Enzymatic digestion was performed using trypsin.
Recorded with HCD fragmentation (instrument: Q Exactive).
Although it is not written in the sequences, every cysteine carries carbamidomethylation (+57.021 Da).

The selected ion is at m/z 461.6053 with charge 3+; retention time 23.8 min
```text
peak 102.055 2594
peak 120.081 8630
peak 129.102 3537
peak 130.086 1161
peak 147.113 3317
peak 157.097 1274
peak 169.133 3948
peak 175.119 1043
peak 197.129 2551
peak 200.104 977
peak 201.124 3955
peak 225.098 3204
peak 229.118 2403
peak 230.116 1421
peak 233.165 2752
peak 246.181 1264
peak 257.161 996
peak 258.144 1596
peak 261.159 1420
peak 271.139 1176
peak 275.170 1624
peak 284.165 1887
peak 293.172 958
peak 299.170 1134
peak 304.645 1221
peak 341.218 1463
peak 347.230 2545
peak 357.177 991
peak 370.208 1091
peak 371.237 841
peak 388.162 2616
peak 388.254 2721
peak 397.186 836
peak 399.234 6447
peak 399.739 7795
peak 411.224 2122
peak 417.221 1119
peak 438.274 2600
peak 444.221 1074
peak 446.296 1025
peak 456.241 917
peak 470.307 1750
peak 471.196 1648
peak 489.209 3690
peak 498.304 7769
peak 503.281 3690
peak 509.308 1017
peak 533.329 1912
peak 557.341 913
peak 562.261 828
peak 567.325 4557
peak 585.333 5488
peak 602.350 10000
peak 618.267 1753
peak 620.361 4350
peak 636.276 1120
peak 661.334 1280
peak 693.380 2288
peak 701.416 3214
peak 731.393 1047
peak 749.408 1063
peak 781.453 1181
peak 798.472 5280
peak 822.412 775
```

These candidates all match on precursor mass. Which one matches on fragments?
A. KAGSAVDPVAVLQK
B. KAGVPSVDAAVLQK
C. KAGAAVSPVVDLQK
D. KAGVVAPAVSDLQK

It's C: KAGAAVSPVVDLQK.

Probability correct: 99%
Ions assigned: 147.113 [y1], 275.170 [y2], 388.254 [y3], 503.281 [y4], 602.350 [y5], 701.416 [y6], 798.472 [y7], 399.739 [y7^2], 257.161 [b3], 399.234 [b5], 498.304 [b6], 585.333 [b7], 293.172 [b7^2], 781.453 [b9], 129.102 [y1-18], 130.086 [y1-17], 258.144 [y2-17], 120.081 [b3-18^2], 567.325 [b7-18], 284.165 [b7-18^2], 371.237 [a5], 470.307 [a6], 557.341 [a7], 169.133 [internal PV-28], 197.129 [internal PV], 200.104 [internal AGA], 201.124 [internal DL-28], 229.118 [internal DL], 271.139 [internal AGAA], 299.170 [internal GAAV], 357.177 [internal DLQ], 411.224 [internal PVVD], 456.241 [internal VDLQ]